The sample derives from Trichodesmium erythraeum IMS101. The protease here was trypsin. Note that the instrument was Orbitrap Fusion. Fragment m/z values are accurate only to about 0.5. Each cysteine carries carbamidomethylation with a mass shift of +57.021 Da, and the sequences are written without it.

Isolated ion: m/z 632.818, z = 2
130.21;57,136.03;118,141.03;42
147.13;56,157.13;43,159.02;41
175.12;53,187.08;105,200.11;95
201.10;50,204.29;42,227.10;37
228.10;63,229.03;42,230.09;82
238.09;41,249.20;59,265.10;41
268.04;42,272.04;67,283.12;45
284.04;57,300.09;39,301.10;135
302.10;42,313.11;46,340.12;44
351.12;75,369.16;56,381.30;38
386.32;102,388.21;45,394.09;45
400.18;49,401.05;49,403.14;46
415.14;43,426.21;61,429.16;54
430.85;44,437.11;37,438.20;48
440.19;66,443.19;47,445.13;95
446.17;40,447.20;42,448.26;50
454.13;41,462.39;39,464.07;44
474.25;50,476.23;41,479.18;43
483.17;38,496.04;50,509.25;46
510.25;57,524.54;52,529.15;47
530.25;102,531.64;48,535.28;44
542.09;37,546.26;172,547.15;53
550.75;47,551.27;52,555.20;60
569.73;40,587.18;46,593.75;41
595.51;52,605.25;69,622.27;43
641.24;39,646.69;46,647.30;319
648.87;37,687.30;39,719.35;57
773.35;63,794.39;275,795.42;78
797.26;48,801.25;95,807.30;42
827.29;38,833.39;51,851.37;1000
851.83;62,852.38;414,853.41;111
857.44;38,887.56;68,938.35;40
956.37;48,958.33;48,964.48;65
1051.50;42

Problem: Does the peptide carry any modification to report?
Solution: No modification to report.

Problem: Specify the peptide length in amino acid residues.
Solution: 12 amino acid residues.

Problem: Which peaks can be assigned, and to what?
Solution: y1 (175.12), y3 (388.21), y4 (445.13), y5 (546.26), y6 (647.30), y7 (794.39), y8 (851.37), y9 (964.48), b2 (187.08), b3 (301.10), b7 (719.35), y8-H2O (833.39), b3-H2O (283.12), b3-NH3 (284.04), b5-NH3 (454.13), a2 (159.02), a5 (443.19), y5 isotope (547.15), y7 isotope (795.42)

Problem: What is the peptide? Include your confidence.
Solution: ADNIGFTTGVNR
Match confidence: almost certain, 99%
Other candidates: -

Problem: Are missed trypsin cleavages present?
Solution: Missed cleavages: none.

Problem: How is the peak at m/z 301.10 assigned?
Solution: Peak m/z 301.10 -> b3: the first 3 residues (ADN), charge 1+.

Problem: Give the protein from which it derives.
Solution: Na-Ca exchanger/integrin-beta4 (Tery_4497, Q10W91), residues 1127 to 1138.

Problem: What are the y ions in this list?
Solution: y1, y3, y4, y5, y6, y7, y8 and y9.